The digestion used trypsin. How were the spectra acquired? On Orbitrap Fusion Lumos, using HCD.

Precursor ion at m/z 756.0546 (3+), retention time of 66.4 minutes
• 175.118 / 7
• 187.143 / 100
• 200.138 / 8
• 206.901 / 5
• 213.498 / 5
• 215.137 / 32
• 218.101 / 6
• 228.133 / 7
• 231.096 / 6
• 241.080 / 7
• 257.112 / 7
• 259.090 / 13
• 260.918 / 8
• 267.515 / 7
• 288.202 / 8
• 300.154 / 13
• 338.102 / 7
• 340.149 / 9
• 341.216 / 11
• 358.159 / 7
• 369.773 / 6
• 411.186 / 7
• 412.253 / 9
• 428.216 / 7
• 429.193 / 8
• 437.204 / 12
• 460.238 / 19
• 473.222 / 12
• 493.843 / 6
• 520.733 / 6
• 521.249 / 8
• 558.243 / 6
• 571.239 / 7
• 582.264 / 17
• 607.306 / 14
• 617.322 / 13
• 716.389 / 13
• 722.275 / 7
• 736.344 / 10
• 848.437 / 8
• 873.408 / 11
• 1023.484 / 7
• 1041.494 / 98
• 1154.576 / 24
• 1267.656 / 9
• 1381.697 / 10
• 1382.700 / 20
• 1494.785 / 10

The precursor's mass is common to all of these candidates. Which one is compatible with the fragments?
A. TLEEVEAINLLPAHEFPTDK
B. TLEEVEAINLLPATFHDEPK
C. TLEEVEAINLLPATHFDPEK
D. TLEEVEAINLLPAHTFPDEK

Option A. Matched b and y ion counts: 13 for A, 10 for B, 10 for C and 11 for D.

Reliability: very strong
Matched peaks:
187.143 → a2
200.138 → int. IN-CO
215.137 → b2
228.133 → int. IN
231.096 → int. EE-CO
241.080 → int. EE-H2O
259.090 → int. EE
300.154 → int. VEA
340.149 → int. EEV-H2O
341.216 → int. INL
358.159 → int. EEV
412.253 → int. AINL
429.193 → int. EVEA
437.204 → y7 2+
460.238 → y4
473.222 → b4
521.249 → y9 2+
582.264 → int. PAHEF
607.306 → y5
736.344 → y6
873.408 → y7
1023.484 → y9-H2O
1041.494 → y9
1154.576 → y10
1267.656 → y11
1381.697 → y12
1494.785 → y13